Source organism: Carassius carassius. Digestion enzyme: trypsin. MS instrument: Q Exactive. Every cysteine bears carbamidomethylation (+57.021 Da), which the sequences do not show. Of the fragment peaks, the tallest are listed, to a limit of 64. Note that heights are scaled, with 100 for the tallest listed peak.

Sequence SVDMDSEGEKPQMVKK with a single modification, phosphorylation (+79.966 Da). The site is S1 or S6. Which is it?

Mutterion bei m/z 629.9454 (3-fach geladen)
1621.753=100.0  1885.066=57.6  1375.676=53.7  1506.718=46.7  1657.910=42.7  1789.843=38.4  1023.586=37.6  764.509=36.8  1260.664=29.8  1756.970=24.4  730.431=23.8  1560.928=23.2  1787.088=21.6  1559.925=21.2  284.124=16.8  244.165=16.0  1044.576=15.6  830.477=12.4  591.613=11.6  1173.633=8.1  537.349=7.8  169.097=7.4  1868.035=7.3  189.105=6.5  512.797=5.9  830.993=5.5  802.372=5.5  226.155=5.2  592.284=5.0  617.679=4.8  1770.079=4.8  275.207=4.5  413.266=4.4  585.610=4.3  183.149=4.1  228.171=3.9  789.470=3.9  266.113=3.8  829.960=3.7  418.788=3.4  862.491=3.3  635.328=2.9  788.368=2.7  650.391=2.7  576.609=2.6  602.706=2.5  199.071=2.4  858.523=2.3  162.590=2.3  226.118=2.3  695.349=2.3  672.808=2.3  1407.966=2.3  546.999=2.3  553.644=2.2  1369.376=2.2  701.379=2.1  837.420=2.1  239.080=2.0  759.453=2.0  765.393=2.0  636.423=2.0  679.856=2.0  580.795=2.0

Judged by y12 at 1375.676, y13 at 1506.718 and y14 at 1621.753, the fit is to S1 and not to S6. Site = S1; peptide = S[Phospho]VDMDSEGEKPQMVKK.

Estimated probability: 0.99
Assignments:
- 169.097: b2-H3PO4
- 239.080: a2
- 275.207: y2
- 284.124: b3-H3PO4
- 730.431: y6
- 802.372: y14-H2O 2+
- 858.523: y7
- 1044.576: y9
- 1173.633: y10
- 1260.664: y11
- 1375.676: y12
- 1506.718: y13
- 1621.753: y14